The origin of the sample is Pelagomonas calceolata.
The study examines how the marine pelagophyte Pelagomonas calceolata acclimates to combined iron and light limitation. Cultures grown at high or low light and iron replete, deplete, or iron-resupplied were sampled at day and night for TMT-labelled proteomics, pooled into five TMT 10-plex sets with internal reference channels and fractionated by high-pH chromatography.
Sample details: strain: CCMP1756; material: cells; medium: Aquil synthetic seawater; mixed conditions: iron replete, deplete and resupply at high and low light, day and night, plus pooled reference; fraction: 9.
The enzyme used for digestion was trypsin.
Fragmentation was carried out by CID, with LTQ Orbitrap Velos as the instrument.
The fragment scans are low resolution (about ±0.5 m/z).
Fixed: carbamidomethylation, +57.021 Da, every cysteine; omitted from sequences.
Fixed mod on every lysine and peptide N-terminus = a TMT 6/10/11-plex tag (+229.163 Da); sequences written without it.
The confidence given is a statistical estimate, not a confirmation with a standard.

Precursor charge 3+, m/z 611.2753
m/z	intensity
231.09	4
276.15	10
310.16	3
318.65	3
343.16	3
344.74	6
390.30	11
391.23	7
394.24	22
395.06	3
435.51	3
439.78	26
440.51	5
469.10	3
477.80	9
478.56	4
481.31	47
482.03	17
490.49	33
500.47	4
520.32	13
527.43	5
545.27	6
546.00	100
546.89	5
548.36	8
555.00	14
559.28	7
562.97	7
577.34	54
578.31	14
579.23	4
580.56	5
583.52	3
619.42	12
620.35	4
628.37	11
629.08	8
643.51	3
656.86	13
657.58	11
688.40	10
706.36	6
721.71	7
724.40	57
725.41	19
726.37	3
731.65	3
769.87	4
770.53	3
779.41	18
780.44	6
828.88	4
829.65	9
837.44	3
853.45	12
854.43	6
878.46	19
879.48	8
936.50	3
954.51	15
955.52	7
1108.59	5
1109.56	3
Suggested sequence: CSAACVTEFGEDTR
Confidence in the match: 0.99
Lower-ranked matches: none
Formula: C71[13C]4H119N20[15N]O28S2
Theoretical neutral mass: 1830.8079 Da
Precursor mass error: -2.1 ppm
Backbone bonds with an ion: 11 of 13
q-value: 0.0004
Observed mass: 1830.804 Da
Fragment assignments:
ion	m/z
y_2	276.15
y_4	520.32
y_5	577.34
y_6	724.40
y_7	853.45
y_8	954.51
y_8²⁺	477.80
y_9²⁺	527.43
b_1	390.30
b_3	548.36
b_4	619.42
b_5	779.41
b_6	878.46
b_6²⁺	439.78
b_7²⁺	490.49
b_8	1108.59
b_8²⁺	555.00
b_9²⁺	628.37
b_10²⁺	656.86
b_13²⁺	829.65
y_5-H2O	559.28
y_6-H2O	706.36
y_8-H2O	936.50
b_7-H2O²⁺	481.31
b_8-H2O²⁺	546.00
b_12-H2O²⁺	769.87
y_5 M+1	578.31
b_4 M+1	620.35
y_6 M+1	725.41
b_5 M+1	780.44
y_7 M+1	854.43
b_6 M+1	879.48
y_8 M+1	955.52
b_8 M+1	1109.56